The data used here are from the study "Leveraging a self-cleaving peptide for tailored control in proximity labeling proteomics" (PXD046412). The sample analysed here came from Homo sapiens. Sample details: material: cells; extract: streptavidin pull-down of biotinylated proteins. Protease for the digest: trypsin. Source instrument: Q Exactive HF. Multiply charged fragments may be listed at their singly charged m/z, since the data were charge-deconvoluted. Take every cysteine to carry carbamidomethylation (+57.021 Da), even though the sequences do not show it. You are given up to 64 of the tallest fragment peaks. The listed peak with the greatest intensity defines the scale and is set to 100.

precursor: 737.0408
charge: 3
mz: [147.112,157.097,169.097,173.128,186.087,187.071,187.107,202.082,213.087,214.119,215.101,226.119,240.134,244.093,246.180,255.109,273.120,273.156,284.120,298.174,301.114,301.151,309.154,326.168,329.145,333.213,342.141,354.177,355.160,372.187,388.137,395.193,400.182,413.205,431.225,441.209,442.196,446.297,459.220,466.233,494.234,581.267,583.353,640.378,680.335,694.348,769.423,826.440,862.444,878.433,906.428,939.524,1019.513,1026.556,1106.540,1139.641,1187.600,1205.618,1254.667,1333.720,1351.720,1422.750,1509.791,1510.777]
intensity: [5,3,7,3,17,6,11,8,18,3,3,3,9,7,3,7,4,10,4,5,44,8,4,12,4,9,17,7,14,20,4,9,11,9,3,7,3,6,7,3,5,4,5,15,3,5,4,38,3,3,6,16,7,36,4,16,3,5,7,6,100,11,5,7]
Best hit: GGADVSGGVSAPDISLGEGHLSVK
P(correct): 99%
Elemental formula: C93H153N27O35
Precursor error: -0.8 ppm
Share of listed intensity explained: 72%
Bond coverage: 18 of 23
Protein: Neuroblast differentiation-associated protein AHNAK (AHNAK, Q09666)
Residues: 5568-5591
Organism: Homo sapiens
Neutral mass: 2208.101 Da
Order not fixed by the main ion series: G1-A3, S6-V9
Peak annotations:
- 147.112: y1
- 157.097: int(GV)
- 169.097: int(AP)
- 186.087: b3
- 187.071: int(AD)
- 187.107: int(VS)
- 202.082: int(SGG)
- 213.087: int(PD)
- 214.119: int(GGV)
- 215.101: int(DV)
- 244.093: int(GAD)
- 246.180: y2
- 273.120: a4
- 301.114: b4
- 301.151: int(VSGG)
- 326.168: int(PDI)
- 333.213: y3
- 372.187: a5
- 400.182: b5
- 413.205: int(PDIS)
- 446.297: y4
- 583.353: y5
- 640.378: y6
- 769.423: y7
- 826.440: y8
- 939.524: y9
- 1026.556: y10
- 1139.641: y11
- 1254.667: y12
- 1333.720: y13-H2O
- 1351.720: y13
- 1422.750: y14
- 1509.791: y15